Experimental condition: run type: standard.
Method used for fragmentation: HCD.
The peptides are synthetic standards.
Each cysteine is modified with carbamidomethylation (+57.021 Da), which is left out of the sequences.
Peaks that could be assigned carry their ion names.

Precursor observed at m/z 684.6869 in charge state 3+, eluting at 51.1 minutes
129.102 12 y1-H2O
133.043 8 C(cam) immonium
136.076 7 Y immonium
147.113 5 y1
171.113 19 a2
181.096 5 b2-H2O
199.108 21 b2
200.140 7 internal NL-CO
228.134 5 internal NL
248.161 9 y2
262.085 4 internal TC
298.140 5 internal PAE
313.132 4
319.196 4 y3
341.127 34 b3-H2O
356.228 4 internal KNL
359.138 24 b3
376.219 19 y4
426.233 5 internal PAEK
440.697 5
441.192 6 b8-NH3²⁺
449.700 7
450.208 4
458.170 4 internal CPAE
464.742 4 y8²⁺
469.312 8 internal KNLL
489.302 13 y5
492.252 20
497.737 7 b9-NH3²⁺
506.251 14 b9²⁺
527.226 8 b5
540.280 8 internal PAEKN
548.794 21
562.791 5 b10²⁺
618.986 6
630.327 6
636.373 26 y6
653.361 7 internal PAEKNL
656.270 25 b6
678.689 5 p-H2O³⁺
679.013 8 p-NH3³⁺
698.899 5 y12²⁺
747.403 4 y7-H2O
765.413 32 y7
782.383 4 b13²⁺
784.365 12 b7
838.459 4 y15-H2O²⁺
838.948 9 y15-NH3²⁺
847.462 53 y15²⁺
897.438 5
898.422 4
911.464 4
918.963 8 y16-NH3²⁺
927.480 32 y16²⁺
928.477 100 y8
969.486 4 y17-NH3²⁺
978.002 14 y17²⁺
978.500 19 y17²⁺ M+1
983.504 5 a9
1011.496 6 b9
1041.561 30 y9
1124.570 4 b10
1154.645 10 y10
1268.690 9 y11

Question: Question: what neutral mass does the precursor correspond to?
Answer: 2051.039 Da, from (m/z − 1.00728) × 3.

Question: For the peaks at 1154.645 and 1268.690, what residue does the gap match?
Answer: Delta = 114.045; match: asparagine (N) (residue mass 114.043).

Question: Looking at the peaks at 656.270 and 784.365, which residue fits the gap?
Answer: The observed gap, 128.095, agrees with the residue mass of lysine (K), 128.095.

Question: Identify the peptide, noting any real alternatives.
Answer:
* PTCPAEKNLLYEFLGATK	0.99

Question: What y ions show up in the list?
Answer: y1, y2, y3, y4, y5, y6, y7, y8, y9, y10, y11, y12, y15, y16 and y17.